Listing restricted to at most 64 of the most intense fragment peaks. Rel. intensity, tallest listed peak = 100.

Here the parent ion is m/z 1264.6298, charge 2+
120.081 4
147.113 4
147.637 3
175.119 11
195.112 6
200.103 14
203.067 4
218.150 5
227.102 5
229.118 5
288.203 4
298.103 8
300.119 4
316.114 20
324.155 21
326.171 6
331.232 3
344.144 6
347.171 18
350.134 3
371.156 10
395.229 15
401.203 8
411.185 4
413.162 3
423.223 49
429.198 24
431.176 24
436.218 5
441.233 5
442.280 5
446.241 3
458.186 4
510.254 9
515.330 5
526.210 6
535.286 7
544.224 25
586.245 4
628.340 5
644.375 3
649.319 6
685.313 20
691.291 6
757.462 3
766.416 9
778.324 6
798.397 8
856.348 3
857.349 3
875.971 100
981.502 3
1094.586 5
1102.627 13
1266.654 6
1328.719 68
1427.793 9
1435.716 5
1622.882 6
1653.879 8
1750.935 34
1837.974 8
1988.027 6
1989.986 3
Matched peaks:
ion	m/z
y1+ +R	175.119
y2+ +L	288.203
y4+ +NL	515.330
y5+ +E	644.375
y6+ +L	757.462
y9+ +PTF	1102.627
y11+ +PE	1328.719
y12+ +V	1427.793
y14+ +PE	1653.879
y15+ +P	1750.935
y15++	875.971
y16+ +S	1837.974
b3+ +[+42.0106]-ASD	316.114
b4+ +L	429.198
b5+ +D	544.224
b6+ +F	691.291
b7+ +S	778.324
b3-H2O+	298.103
b4-H2O+	411.185
b5-H2O+	526.210
a4+	401.203
int. PP	195.112
int. SD	203.067
int. PE	227.102
int. DL	229.118
int. PPE	324.155
int. PEV	326.171
int. DLD	344.144
int. DFS	350.134
int. PPEV	423.223
int. SDLD	431.176
int. PPEVPE	649.319
imm F	120.081
Proposed sequence: [+42.0106]-ASDLDFSPPEVPEPTFLENLLR
Certainty: secure
Molecular formula: C115H174N26O38 | Backbone bonds with an ion: 14 of 21 | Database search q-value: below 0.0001 | From protein: Protein MANBAL (MANBAL, Q9NQG1) | Measured neutral mass: 2527.245 Da | Order not shown by the fragments: A1-D3, P9-E10, P12-E13, P14-F16, N19-L20

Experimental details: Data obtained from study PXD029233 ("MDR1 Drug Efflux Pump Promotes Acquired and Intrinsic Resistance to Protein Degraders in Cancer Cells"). The sample was taken from Homo sapiens. Sample conditions: strain: SUM159; material: cancer cells; resistance: MZ1-resistant; extract: total proteome. The protease used was trypsin. Fragmentation method: HCD.